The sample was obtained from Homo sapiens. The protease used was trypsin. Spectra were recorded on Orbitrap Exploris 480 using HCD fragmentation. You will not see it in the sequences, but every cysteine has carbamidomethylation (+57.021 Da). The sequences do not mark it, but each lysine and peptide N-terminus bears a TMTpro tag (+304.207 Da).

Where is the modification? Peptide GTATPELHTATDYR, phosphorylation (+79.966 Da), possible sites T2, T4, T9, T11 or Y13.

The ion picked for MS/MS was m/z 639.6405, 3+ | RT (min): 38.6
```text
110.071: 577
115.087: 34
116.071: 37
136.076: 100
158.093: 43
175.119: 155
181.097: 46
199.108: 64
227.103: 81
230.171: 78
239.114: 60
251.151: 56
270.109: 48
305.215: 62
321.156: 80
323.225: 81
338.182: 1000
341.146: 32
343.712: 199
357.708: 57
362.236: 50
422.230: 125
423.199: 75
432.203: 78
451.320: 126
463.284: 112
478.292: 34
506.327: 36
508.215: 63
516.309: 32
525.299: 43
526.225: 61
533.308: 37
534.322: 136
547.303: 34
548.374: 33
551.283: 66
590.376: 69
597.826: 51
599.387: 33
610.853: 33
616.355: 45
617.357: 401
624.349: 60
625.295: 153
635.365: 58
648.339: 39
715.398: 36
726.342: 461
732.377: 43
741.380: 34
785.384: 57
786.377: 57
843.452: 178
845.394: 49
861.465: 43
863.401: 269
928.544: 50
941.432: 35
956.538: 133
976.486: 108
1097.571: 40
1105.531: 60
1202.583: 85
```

There is a fit between b2 at 463.284 and b3 at 534.322 and T4, and none between b2 at 463.284 and b3 at 534.322 and T2. A modification at T4 accounts for y6 at 726.342, y7 at 863.401 and y8 at 976.486, whereas one at T9 does not. T4 fits y5 at 625.295, y6 at 726.342 and y7 at 863.401; the alternative, T11, fails to. The modified residue is T4: GTAT[Phospho]PELHTATDYR.

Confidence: confident
Fragment assignments: 175.119 is y1 | 338.182 is y2 | 625.295 is y5 | 726.342 is y6 | 863.401 is y7 | 432.203 is y7++ | 976.486 is y8 | 1105.531 is y9 | 1202.583 is y10 | 362.236 is b1 | 463.284 is b2 | 534.322 is b3 | 941.432 is b6 | 158.093 is y1-NH3 | 321.156 is y2-NH3 | 845.394 is y7-H2O | 423.199 is y7-H2O++ | 516.309 is b3-H2O | 617.357 is b4-H3PO4 | 843.452 is b6-H3PO4 | 956.538 is b7-H3PO4 | 547.303 is b8-H3PO4++ | 597.826 is b9-H3PO4++ | 741.380 is b12-H3PO4++ | 506.327 is a3 | 199.108 is PE-CO internal | 227.103 is PE internal | 239.114 is HT internal | 251.151 is LH internal | 110.071 is imm. H | 136.076 is imm. Y | 305.215 is cleaved tag